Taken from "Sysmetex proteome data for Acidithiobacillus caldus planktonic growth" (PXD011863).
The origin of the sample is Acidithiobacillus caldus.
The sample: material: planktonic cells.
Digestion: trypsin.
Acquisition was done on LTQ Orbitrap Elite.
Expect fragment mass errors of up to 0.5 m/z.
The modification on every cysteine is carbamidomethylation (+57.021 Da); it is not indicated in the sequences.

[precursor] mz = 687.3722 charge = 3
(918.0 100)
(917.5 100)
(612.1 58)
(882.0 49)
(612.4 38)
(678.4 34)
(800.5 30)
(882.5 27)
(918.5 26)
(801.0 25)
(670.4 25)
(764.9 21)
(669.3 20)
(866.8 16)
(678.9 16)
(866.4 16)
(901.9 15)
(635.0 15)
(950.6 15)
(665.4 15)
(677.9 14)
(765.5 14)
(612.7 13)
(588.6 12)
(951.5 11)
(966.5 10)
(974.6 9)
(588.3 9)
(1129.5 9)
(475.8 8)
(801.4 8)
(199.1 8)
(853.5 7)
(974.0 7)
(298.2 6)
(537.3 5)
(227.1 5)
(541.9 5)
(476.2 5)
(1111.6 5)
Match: LLAYAEAHQIPIERHGNK
Estimated confidence: 0.90
Mods: none | Elemental formula: C92H146N28O26 | Calculated mass: 2059.0963 Da | Precursor mass error: -0.7 ppm | Intensity explained: 40% | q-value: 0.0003 | Source protein: Argininosuccinate synthase (argG, A0A1E7YSB2) | Taxon: Acidithiobacillus caldus | Measured neutral mass: 2059.095 Da | Stretches of unproven order: E6-I10, I12-K18
Interpreted peaks: y7 = 853.5; y8 = 950.6; y8++ = 475.8; y13++ = 764.9; y14++ = 800.5; y15++ = 882.0; y15+++ = 588.6; y16++ = 917.5; y16+++ = 612.1; y17++ = 974.0; b2 = 227.1; b3 = 298.2; a2 = 199.1; y8 M+1 = 951.5